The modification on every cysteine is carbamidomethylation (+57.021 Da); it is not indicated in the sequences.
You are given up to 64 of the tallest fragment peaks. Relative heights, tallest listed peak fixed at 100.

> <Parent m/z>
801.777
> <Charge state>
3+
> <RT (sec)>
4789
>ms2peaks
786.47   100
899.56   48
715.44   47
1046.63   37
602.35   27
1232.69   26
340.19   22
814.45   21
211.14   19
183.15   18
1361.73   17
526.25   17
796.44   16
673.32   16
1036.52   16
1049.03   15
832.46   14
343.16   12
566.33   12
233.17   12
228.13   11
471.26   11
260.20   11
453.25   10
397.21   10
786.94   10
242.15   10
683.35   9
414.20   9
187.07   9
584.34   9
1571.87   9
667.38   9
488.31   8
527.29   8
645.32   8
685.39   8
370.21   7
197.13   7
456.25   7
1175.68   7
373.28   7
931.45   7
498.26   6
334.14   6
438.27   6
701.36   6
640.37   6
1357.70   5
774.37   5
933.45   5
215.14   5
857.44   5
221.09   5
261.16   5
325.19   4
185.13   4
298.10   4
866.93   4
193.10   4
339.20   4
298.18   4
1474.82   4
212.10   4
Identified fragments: y2 = 260.20, y3 = 373.28, y4 = 488.31, y5 = 602.35, y6 = 715.44, y7 = 786.47, y8 = 899.56, y9 = 1046.63, y10 = 1175.68, y11 = 1232.69, y12 = 1361.73, y13 = 1474.82, y14 = 1571.87, b3 = 242.15, b4 = 370.21, b5 = 471.26, b6 = 584.34, b7 = 685.39, b8 = 832.46, b13 = 1357.70, b5-18 = 453.25, b6-18 = 566.33, b7-18 = 667.38, b8-18 = 814.45, PL-28 internal = 183.15, IA internal = 185.13, EG internal = 187.07, TI-18 internal = 197.13, PL internal = 211.14, TI internal = 215.14, VQ internal = 228.13, FI-28 internal = 233.17, FI internal = 261.16, GEF internal = 334.14, PLE internal = 340.19, LND internal = 343.16, PLEG internal = 397.21, ALND internal = 414.20, LNDL internal = 456.25, PLEGE internal = 526.25, PLEGEF internal = 673.32
Top hit: AAVQTITFPLEGEFIALNDLLK [0.99]
PTMs: none
Formula: C112H179N25O33
Calculated monoisotopic mass: 2402.3097 Da
Source protein: RNA-binding S4 domain-containing protein (H16_A2785, Q0K807)
Organism: Cupriavidus necator
Residues whose order the peaks leave open: A1-V3, L21-K22

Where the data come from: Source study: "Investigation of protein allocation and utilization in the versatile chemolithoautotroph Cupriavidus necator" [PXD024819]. The sample was sourced from Cupriavidus necator H16. Sample conditions: strain: H16 (DSM 428); genome: GCA_000009285.2; material: whole cells; setting: chemostat steady state; medium: minimal medium, ammonium limitation (fructose carbon source); dilution rate: 0.25 per hour. The proteins were cleaved with trypsin. Fragment spectra were generated by HCD and measured on Q Exactive HF.